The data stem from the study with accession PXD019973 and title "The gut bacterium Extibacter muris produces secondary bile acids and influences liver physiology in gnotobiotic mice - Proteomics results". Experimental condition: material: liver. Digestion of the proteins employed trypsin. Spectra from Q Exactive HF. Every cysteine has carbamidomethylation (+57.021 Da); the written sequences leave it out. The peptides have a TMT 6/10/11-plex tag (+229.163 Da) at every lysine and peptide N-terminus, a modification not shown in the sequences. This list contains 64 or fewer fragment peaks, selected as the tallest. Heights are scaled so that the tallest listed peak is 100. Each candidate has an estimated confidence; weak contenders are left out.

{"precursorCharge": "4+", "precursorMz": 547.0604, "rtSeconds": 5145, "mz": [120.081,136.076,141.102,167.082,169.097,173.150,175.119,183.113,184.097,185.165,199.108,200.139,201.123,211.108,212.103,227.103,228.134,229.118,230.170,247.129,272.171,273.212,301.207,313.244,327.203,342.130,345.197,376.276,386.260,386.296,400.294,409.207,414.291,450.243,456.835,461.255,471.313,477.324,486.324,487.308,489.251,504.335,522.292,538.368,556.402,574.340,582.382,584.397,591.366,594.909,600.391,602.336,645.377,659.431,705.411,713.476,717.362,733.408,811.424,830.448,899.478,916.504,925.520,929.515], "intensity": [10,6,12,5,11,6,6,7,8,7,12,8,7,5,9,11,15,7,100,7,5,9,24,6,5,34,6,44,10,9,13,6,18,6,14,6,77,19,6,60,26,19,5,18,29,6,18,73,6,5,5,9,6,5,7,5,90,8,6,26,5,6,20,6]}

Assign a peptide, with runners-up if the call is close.
DGSIDLVINLPNNNTK
Match probability: 0.99

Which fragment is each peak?
230.170 -> cleaved tag; 327.203 -> internal-VIN; 345.197 -> b1; 376.276 -> y1; 450.243 -> y6-NH3++; 461.255 -> a3; 477.324 -> y2; 489.251 -> b3; 574.340 -> y3-NH3; 591.366 -> y3; 602.336 -> b4; 705.411 -> y4; 717.362 -> b5; 830.448 -> b6; 899.478 -> y6-NH3; 916.504 -> y6; 929.515 -> b7

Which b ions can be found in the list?
b1, b3, b4, b5, b6 and b7.

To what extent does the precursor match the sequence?
Taking 547.0612 as the calculated m/z, the error equals -1.4 ppm.

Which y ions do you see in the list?
y1, y2, y3, y4 and y6.

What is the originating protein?
Carbamoyl-phosphate synthase [ammonia], mitochondrial (Cps1, Q8C196), residues 1429 to 1444.